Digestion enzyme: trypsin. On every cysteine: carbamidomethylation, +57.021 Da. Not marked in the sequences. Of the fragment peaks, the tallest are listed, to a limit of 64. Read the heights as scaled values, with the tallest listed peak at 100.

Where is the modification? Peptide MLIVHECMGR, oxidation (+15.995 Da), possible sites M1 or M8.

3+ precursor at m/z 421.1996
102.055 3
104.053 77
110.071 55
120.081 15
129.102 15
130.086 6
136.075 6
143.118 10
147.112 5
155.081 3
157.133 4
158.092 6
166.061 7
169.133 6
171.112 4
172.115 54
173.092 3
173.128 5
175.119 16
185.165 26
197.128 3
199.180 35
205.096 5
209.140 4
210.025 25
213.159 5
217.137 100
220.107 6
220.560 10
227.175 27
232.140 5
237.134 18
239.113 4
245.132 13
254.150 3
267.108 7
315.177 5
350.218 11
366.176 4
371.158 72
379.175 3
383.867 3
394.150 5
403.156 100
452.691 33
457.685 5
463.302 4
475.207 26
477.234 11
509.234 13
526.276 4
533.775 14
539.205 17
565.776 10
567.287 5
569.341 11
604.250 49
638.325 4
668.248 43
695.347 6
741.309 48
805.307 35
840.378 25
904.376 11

The modification must be on M8, not on M1, to fit y(6)++ at 403.156, y(5) at 668.248 and y(6) at 805.307. Position of the modification: M8. Written out: MLIVHECM(ox)GR.

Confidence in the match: secure
Peak labels: 175.119: y(1) | 232.140: y(2) | 379.175: y(3) | 539.205: y(4) | 668.248: y(5) | 805.307: y(6) | 403.156: y(6)++ | 904.376: y(7) | 452.691: y(7)++ | 509.234: y(8)++ | 565.776: y(9)++ | 245.132: b(2) | 158.092: y(1)-NH3 | 315.177: y(3)-CH4SO | 475.207: y(4)-CH4SO | 604.250: y(5)-CH4SO | 741.309: y(6)-CH4SO | 371.158: y(6)-CH4SO++ | 394.150: y(6)-H2O++ | 840.378: y(7)-CH4SO | 477.234: y(8)-CH4SO++ | 533.775: y(9)-CH4SO++ | 217.137: a(2) | 185.165: int. IV-CO | 199.180: int. LI-CO | 209.140: int. VH-CO | 213.159: int. IV | 227.175: int. LI | 237.134: int. VH | 239.113: int. HE-CO | 267.108: int. HE | 350.218: int. IVH | 366.176: int. VHE | 463.302: int. LIVH | 102.055: Imm-E | 104.053: Imm-M | 110.071: Imm-H